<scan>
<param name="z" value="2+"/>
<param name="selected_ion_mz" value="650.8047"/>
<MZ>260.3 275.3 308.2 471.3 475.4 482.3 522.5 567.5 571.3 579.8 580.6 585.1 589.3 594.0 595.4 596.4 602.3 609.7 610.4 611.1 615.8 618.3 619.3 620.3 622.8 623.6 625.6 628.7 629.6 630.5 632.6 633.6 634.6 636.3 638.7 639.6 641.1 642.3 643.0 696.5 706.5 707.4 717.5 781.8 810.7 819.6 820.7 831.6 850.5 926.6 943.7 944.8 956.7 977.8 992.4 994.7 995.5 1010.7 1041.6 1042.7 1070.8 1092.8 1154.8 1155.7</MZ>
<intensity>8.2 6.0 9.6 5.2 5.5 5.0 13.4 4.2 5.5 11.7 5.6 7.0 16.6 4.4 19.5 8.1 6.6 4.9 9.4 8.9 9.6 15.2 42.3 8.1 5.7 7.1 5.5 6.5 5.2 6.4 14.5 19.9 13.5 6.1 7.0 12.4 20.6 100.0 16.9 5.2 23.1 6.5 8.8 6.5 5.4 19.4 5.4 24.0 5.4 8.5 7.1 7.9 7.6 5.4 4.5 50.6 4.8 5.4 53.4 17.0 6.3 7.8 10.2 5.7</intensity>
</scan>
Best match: AADSHISEDDIK (near certain)
Chemical formula: C53H85N15O23
Monoisotopic mass: 1299.5943 Da
Intensity explained: 37%
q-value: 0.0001
Observed mass: 1299.595 Da
Residues whose order the peaks leave open: E8-D9
Fragment assignments: 260.3: y2; 619.3: y5; 706.5: y6; 819.6: y7; 956.7: y8; 522.5: y9 2+; 579.8: y10 2+; 615.8: y11 2+; 482.3: b5; 595.4: b6; 926.6: b9; 1041.6: b10; 1154.8: b11; 602.3: y5-NH3; 567.5: a6; 596.4: b6 isotope; 620.3: y5 isotope; 707.4: y6 isotope; 820.7: y7 isotope; 1042.7: b10 isotope; 1155.7: b11 isotope

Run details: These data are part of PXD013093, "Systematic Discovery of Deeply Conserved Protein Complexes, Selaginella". Biological source: Selaginella moellendorffii. Sample conditions: run type: fraction series; material: green tissue; extract: native protein extract, size exclusion chromatography; fraction: SEC fraction 26. The peptides come from proteins digested with trypsin. Acquisition instrument: Orbitrap Fusion Lumos. Fragments were measured at unit resolution, so match them within 0.5 m/z.